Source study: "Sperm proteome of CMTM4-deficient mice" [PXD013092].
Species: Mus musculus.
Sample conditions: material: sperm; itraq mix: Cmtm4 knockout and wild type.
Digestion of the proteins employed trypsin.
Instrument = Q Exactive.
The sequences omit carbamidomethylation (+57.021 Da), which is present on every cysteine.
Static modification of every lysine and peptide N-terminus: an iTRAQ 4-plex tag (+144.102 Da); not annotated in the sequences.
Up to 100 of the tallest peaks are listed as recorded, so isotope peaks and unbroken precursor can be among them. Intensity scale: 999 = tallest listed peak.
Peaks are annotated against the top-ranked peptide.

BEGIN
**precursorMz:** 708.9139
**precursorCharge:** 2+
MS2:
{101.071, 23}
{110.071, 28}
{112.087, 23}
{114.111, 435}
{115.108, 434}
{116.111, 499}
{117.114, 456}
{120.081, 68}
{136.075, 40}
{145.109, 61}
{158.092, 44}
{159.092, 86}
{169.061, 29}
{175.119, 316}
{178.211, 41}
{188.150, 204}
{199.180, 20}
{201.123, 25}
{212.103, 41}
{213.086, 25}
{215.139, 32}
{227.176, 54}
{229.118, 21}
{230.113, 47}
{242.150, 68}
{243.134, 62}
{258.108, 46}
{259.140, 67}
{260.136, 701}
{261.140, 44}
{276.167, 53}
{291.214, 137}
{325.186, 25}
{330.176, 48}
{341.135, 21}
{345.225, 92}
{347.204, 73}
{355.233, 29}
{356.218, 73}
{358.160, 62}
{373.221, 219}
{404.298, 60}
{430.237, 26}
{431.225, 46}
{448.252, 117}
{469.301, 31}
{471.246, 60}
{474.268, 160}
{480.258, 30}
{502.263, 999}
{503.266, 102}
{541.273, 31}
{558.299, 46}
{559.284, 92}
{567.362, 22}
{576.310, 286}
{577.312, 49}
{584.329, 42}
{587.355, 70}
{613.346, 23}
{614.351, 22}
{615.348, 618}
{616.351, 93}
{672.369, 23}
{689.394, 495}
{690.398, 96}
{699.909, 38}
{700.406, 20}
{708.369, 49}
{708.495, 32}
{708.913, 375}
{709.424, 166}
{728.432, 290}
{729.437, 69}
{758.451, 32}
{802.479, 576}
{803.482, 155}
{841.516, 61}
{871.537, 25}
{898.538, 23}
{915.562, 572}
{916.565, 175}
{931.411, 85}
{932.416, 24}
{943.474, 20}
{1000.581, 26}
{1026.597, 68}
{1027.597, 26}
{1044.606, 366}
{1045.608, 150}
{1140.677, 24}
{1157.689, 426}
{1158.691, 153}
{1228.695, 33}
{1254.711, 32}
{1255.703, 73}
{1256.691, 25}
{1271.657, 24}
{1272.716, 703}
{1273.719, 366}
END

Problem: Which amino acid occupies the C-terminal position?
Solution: R, arginine.

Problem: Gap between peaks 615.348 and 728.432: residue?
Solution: A difference of 113.084 is observed; it matches leucine or isoleucine (L/I), residue mass 113.084.

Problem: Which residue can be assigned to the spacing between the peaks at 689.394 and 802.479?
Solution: Here the gap is 113.085, a match for leucine or isoleucine (L/I) with its residue mass of 113.084.

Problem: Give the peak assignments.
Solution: 175.119 -> y1, 276.167 -> y2, 347.204 -> y3, 448.252 -> y4, 576.310 -> y5, 689.394 -> y6, 802.479 -> y7, 915.562 -> y8, 1044.606 -> y9, 1157.689 -> y10, 260.136 -> b1, 373.221 -> b2, 502.263 -> b3, 615.348 -> b4, 728.432 -> b5, 841.516 -> b6, 158.092 -> y1-NH3, 259.140 -> y2-NH3, 330.176 -> y3-NH3, 430.237 -> y4-H2O, 431.225 -> y4-NH3, 558.299 -> y5-H2O, 559.284 -> y5-NH3, 672.369 -> y6-NH3, 898.538 -> y8-NH3, 1026.597 -> y9-H2O, 345.225 -> a2, 474.268 -> a3, 587.355 -> a4, 699.909 -> prec-H2O^2, 708.913 -> prec^2, 199.180 -> int. LL-CO, 212.103 -> int. QT-H2O, 215.139 -> int. LE-CO, 227.176 -> int. LL, 230.113 -> int. QT, 242.150 -> int. IQ, 243.134 -> int. LE, 355.233 -> int. LIQ, 356.218 -> int. LEL, 469.301 -> int. LELL, 101.071 -> Imm-Q, 112.087 -> Imm-R-NH3, 145.109 -> cleaved tag, 114.111 -> reporter, 115.108 -> reporter, 116.111 -> reporter, 117.114 -> reporter, 261.140 -> b1 M+1, 503.266 -> b3 M+1, 577.312 -> y5 M+1, 616.351 -> b4 M+1, 690.398 -> y6 M+1, 700.406 -> prec-H2O^2 M+1, 729.437 -> b5 M+1, 803.482 -> y7 M+1, 916.565 -> y8 M+1, 1027.597 -> y9-H2O M+1, 1045.608 -> y9 M+1, 1158.691 -> y10 M+1

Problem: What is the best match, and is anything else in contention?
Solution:
1. DLELLIQTATR (prob. 0.99)

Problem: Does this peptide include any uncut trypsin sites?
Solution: Missed cleavages: none.